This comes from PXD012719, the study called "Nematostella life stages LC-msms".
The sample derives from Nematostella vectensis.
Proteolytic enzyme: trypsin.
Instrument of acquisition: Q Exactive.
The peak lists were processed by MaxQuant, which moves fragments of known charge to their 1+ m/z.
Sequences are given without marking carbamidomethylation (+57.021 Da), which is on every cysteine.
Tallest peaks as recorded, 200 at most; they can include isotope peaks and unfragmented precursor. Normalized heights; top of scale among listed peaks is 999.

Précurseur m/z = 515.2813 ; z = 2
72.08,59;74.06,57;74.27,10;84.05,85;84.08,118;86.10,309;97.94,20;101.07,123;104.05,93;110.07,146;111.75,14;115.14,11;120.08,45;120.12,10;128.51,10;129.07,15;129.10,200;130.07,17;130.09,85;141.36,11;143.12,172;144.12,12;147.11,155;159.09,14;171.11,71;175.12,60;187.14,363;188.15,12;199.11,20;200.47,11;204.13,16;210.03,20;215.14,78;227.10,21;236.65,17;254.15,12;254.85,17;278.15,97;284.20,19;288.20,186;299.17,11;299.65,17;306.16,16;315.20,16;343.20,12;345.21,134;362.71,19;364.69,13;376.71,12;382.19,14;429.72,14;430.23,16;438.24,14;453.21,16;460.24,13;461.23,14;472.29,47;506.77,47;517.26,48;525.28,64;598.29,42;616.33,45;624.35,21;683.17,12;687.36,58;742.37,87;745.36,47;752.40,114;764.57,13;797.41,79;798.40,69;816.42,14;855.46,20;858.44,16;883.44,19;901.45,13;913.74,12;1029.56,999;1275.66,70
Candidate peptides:
- TIQAVGDPTK (prob. 99%)
PTMs: none; Chemical formula: C44H76N12O16; Monoisotopic mass: 1028.5502 Da; Intensity explained: 63%; Protein's organism: Nematostella vectensis; Measured neutral mass: 1028.548 Da; Order not fixed by the main ion series: T1-I2, P8-T9
Assigned peaks: {"72.08": "immonium V", "74.06": "a1", "84.05": "immonium Q-17", "84.08": "immonium K-17", "86.10": "immonium L/I", "101.07": "immonium Q", "129.10": "y1-18", "130.09": "y1-17", "147.11": "y1", "187.14": "a2", "188.15": "a2 isotope", "215.14": "b2", "299.17": "internal QAV", "315.20": "a3", "343.20": "b3", "345.21": "y3", "460.24": "y4", "506.77": "parent-17^2+", "517.26": "y5", "616.33": "y6", "687.36": "y7", "797.41": "y8-18", "798.40": "y8-17", "855.46": "a9", "883.44": "b9", "1029.56": "parent"}